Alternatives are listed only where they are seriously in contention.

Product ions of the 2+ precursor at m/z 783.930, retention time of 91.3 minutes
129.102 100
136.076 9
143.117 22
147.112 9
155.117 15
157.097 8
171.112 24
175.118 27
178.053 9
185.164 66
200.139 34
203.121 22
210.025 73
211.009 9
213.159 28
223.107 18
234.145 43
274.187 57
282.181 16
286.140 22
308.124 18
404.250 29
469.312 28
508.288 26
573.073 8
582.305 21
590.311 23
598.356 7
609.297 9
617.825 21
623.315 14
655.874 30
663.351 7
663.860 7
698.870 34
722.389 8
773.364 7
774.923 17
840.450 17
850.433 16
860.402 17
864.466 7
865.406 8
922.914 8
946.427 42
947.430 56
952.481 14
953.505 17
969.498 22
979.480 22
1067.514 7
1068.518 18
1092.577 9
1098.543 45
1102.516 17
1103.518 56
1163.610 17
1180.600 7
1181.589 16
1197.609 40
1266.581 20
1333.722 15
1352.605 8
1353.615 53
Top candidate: AVAKVEEHIADAVSK
Assignment confidence: 99%
Other candidates: none
Intensity explained: 39% | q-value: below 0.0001 | Protein's organism: Pseudomonas aeruginosa | Order taken from the database: A1-V2, A10-D11
Peak annotations: 129.102 [y(1)-H2O], 143.117 [a(2)], 147.112 [y(1)], 171.112 [b(2)], 234.145 [y(2)], 286.140 [int. DAV], 404.250 [y(4)], 469.312 [b(5)], 582.305 [b(11)²⁺], 590.311 [y(6)], 598.356 [b(6)], 617.825 [b(12)²⁺], 663.351 [y(12)²⁺], 698.870 [y(13)²⁺], 774.923 [p-H2O²⁺], 840.450 [y(8)], 864.466 [b(8)], 952.481 [y(9)-NH3], 969.498 [y(9)], 1098.543 [y(10)], 1163.610 [b(11)], 1197.609 [y(11)], 1333.722 [b(13)]
Likely co-fragmented peptide: VISYGVSSYGYDVR [z=2] - 175.118 [y(1)], 213.159 [b(2)], 274.187 [y(2)], 609.297 [y(5)], 946.427 [y(8)], 1102.516 [y(10)], 1352.605 [y(12)]

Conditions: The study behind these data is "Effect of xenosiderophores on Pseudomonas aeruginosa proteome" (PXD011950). The analysed material came from Pseudomonas aeruginosa PAO1. The sample: strain: PAO1; material: cell lysate; medium: iron-starvation medium. The proteins had been digested by trypsin. Mass spectrometer used: Q Exactive.